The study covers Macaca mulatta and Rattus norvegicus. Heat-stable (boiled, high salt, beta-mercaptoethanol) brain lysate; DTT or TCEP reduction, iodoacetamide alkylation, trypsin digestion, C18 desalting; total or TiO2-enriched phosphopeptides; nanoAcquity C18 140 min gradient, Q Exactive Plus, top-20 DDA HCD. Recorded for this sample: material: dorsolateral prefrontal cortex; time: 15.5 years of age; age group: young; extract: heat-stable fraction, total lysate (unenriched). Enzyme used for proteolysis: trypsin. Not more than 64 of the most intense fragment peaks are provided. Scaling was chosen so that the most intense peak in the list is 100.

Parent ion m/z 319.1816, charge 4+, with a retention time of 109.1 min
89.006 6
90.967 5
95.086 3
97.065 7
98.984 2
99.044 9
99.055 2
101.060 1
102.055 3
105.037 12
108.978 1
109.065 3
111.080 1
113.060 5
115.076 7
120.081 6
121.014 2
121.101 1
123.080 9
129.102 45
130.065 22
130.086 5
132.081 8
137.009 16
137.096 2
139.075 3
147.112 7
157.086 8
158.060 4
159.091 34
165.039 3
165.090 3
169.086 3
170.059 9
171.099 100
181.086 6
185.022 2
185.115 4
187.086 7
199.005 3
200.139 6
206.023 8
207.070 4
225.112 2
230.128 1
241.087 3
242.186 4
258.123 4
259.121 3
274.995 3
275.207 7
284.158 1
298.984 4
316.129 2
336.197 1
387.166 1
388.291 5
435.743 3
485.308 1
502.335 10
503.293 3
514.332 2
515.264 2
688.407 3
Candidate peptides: {"AKWEAWNLKK": "high"}
Chemical formula: C61H92N16O14 | Error: -0.5 ppm | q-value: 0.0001 | Measured neutral mass: 1272.697 Da | Order not shown by the fragments: A1-K2, W3-E4
Ions assigned: 102.055 imm E; 129.102 y_1-H2O; 130.086 y_1-NH3; 147.112 y_1; 159.091 imm W; 200.139 b_2; 275.207 y_2; 336.197 y_5-NH3^2+; 388.291 y_3; 435.743 y_7-H2O^2+; 485.308 y_4-NH3; 502.335 y_4; 515.264 b_4; 688.407 y_5